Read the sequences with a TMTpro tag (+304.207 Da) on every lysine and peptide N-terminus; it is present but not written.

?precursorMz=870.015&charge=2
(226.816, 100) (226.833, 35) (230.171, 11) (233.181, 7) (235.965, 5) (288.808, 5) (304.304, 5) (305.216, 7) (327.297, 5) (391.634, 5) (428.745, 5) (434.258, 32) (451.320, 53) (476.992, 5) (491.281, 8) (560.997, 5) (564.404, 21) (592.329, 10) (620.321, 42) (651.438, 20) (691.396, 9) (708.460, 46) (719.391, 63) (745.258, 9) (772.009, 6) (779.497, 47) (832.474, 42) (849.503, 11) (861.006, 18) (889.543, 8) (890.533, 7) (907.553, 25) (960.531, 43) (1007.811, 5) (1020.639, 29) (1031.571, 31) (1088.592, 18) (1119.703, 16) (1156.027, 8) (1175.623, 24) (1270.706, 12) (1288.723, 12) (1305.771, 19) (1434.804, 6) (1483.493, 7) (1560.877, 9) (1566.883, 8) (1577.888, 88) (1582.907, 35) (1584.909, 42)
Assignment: EGEVLQAGSLK
Est. probability: 99%
Formula: C64[13C]14H133N15[15N]4O24 | Matched intensity: 60% | Cleavages seen: 10 of 10 | Source protein: Metallo-beta-lactamase superfamily protein (Bd1301, Q6MNF6) | Position in protein: 126-136 | Species: Bdellovibrio bacteriovorus | Stretches of unproven order: none
Assigned peaks: b(4) = 719.39, y(1) = 451.32, y(5) = 779.50, y(4) = 708.46, b(6) = 960.53, b(5) = 832.47, b(3) = 620.32, b(1) = 434.26, b(7) = 1031.57, y(7) = 1020.64, y(6) = 907.55, b(9) = 1175.62, y(2) = 564.40, y(3) = 651.44, y(10) = 1305.77, prec-H2O^2+ = 861.01, b(8) = 1088.59, y(8) = 1119.70, b(10)-H2O = 1270.71, a(3) = 592.33, a(4) = 691.40, y(6)-H2O = 889.54, b(2) = 491.28, whole tag = 305.22, y(6)-NH3 = 890.53

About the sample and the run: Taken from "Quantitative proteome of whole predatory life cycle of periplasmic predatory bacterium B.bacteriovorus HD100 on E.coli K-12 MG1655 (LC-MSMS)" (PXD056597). Sample: Bdellovibrio bacteriovorus HD100. Sample conditions: strain: HD100 and K-12 MG1655; material: cell pellet; genotype: wild type; medium: Ca/HEPES buffer. The peptides come from proteins digested with trypsin. Spectrometer: Orbitrap Fusion Lumos.